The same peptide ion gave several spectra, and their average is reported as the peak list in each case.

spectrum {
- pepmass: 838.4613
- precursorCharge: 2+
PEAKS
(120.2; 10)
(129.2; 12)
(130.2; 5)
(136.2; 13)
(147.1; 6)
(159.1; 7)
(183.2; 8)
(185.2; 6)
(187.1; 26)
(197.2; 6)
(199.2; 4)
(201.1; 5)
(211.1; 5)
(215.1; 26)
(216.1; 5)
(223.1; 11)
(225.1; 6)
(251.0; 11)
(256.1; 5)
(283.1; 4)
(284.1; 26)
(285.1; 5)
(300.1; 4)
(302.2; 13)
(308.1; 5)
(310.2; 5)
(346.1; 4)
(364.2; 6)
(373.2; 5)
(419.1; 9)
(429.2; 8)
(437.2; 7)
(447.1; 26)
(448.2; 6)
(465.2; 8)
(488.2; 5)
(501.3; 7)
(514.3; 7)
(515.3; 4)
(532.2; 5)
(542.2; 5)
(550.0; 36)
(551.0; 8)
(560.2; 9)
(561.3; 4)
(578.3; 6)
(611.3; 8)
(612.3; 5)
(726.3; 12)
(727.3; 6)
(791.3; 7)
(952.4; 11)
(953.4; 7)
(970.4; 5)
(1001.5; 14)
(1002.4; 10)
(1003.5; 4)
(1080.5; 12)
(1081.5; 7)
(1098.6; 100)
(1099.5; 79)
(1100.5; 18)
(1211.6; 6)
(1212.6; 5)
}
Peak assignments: 136.2 is imm(Y), 147.1 is y1, 187.1 is a2, 197.2 is b2-H2O, 215.1 is b2, 284.1 is b3-H2O, 302.2 is b3, 373.2 is y3, 437.2 is a4, 447.1 is b4-H2O, 465.2 is b4, 488.2 is y4, 501.3 is y9(2+), 550.0 is y10(2+), 560.2 is b5-H2O, 578.3 is b5, 791.3 is y7, 1001.5 is y9, 1002.4 is y9 13C, 1080.5 is y10-H2O, 1098.6 is y10, 1099.5 is y10 13C, 1211.6 is y11, 1212.6 is y11 13C
Ranked matches:
1. TLSYLPPLSTDDLLK	firm, 99%
Chemical formula: C77H126N16O25
Monoisotopic mass: 1674.9080 Da
Matched intensity: 62%
Cleavages seen: 9 of 14
Species: Zea mays

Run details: In terms of species, the sample is from Zea mays. Fragmentation was done with HCD. MS2 resolution: low (0.5 m/z tolerance).